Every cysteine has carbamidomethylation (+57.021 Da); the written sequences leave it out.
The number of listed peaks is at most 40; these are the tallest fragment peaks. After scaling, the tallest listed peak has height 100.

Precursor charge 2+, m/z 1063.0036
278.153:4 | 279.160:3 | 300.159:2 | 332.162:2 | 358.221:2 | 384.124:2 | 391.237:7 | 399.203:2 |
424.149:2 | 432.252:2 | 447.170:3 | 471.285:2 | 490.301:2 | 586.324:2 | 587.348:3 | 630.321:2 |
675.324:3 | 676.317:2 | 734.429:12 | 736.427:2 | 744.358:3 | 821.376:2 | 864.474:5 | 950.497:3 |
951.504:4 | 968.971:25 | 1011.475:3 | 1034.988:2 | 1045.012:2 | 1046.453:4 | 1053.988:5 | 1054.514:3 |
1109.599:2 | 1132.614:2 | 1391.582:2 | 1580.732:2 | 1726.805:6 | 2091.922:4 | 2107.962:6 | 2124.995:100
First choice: GMPIFEEQNESEPFVIMK (0.99)
PTMs: none
Calculated mass: 2123.9908 Da
Precursor mass error: +0.9 ppm
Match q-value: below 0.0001
Order not fixed by the main ion series: G1-M2, P3-I4, F5-E6, E7-N9, S11-E12, P13-F14, M17-K18
Fragment annotation: 278.15 is y2, 391.24 is y3, 490.30 is y4, 734.43 is y6, 950.50 is y8, 1726.81 is y14, 968.97 is y16^2, 399.20 is b4, 675.32 is b6, 1046.45 is b9, 1391.58 is b12, 1053.99 is p-18^2, 2125.00 is p, 744.36 is int PIFEEQ

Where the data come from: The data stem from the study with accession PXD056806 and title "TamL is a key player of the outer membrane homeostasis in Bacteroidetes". The sample analysed here came from Flavobacterium johnsoniae. Recorded for this sample: medium: CYE medium. The digesting enzyme was trypsin. Data were collected on timsTOF Pro.